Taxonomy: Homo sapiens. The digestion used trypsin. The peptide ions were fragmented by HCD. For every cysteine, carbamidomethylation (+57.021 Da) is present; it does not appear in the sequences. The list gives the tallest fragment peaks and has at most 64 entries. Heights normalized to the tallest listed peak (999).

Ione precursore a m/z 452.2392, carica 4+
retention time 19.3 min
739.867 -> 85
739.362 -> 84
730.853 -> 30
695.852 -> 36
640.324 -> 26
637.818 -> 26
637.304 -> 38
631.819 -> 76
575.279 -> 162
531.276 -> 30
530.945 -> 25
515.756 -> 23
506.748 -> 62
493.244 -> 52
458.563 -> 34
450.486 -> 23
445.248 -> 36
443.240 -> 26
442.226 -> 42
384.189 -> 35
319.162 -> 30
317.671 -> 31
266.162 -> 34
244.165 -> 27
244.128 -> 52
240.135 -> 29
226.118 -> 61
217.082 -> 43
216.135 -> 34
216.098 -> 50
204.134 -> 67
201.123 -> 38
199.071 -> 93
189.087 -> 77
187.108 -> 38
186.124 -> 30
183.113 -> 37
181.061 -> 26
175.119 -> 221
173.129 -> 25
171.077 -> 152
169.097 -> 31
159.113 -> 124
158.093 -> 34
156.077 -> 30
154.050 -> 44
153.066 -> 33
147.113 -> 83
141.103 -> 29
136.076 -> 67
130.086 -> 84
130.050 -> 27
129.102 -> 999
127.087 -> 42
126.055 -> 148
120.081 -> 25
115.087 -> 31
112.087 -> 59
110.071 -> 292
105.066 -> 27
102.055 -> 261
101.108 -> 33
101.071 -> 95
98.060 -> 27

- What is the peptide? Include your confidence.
  SKLSQLHESRQEAHR - confident

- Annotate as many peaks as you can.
  * 101.071 = immonium Q
* 101.108 = immonium K
* 102.055 = immonium E
* 110.071 = immonium H
* 112.087 = immonium R-NH3
* 158.093 = y1-NH3+
* 175.119 = y1+
* 216.135 = b2+
* 442.226 = y7++
* 493.244 = y12+++
* 506.748 = y8++
* 530.945 = y13+++
* 531.276 = y13+++ 13C
* 575.279 = y9++
* 631.819 = y10++
* 640.324 = y5+
* 695.852 = y11++
* 730.853 = y12-NH3++
* 739.362 = y12++
* 739.867 = y12++ 13C

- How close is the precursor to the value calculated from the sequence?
  The error is -0.9 ppm, given a calculated m/z of 452.2396.